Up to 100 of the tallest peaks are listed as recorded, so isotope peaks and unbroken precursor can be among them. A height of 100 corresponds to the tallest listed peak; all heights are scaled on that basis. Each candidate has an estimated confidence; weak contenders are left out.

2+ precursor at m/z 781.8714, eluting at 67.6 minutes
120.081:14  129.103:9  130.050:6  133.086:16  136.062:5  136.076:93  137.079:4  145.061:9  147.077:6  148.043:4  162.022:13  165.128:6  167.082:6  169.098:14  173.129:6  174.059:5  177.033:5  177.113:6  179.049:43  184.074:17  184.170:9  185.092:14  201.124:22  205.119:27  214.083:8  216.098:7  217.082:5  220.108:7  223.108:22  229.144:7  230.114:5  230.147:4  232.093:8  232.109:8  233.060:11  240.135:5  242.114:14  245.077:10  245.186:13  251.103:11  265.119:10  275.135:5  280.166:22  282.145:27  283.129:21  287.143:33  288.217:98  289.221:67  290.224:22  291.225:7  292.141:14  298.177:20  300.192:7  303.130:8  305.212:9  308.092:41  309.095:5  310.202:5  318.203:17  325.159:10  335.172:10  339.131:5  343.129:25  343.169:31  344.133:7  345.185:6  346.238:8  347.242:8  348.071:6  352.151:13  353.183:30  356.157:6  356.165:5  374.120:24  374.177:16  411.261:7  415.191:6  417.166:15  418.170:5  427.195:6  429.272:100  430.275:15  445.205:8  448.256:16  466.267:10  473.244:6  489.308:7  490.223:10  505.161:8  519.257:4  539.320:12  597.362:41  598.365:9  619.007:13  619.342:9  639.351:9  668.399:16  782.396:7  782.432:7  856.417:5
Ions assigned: 283.129 -> y2 +YT, 232.093 -> b3 +SSG, 303.130 -> b4 +A, 445.205 -> b6 +AA, 265.119 -> y2-H2O, 352.151 -> y3-H2O, 214.083 -> b3-H2O, 356.157 -> b5-H2O, 427.195 -> b6-H2O, 856.417 -> b10-H2O, 147.077 -> a2, 275.135 -> a4, 120.081 -> immonium F, 136.076 -> immonium Y, 137.079 -> immonium Y M+1
Best candidate: SSGAAATQSLFTASYT
Assignment confidence: 90%
Molecular formula: C67H103N17O26
Precursor mass error: +1.4 ppm
Explained intensity: 14%
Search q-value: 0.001
Organism: Mus musculus
Measured neutral mass: 1561.728 Da

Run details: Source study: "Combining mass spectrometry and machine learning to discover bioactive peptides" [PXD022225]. The sample originates from Mus musculus. Take into account that no protease digestion was applied to these peptides. Fragmentation = HCD.